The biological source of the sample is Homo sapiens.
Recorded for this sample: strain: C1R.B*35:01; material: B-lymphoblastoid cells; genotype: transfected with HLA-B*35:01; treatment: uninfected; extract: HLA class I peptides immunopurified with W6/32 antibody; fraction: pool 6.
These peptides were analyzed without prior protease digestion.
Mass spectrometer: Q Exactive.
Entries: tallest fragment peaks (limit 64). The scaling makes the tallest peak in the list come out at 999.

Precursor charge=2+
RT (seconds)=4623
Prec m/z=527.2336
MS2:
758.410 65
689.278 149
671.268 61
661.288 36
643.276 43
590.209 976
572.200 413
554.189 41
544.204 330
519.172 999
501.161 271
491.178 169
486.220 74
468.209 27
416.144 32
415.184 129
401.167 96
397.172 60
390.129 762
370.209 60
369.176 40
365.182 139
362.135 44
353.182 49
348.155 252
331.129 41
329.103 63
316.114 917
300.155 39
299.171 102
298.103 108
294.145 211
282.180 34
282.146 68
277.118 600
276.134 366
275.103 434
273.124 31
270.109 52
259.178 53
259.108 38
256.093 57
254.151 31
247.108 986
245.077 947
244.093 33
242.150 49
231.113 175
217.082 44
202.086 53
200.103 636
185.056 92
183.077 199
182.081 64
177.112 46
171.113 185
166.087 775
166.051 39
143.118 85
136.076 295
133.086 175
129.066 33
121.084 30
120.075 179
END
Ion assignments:
ion	m/z
y1	166.087
y2	294.145
y3	365.182
b2	275.103
b3	390.129
b4	519.172
b5	590.209
b6	689.278
y2-18	276.134
y2-17	277.118
y3-17	348.155
b4-18	501.161
b5-18	572.200
b6-18	671.268
a2	247.108
a3	362.135
a4	491.178
int AV-28	143.118
int AV	171.113
int AQ	200.103
int DE-28	217.082
int AVA	242.150
int DE	245.077
int EAV-18	282.146
int DEA-18	298.103
int VAQ	299.171
int EAV	300.155
int DEA	316.114
int AVAQ	370.209
int DEAV	415.184
imm. Y	136.076
Candidates, best first:
- (pyro)-QYDEAVAQF	99%
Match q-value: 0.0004 | Organism: Homo sapiens | Residues whose order the peaks leave open: Q1-Y2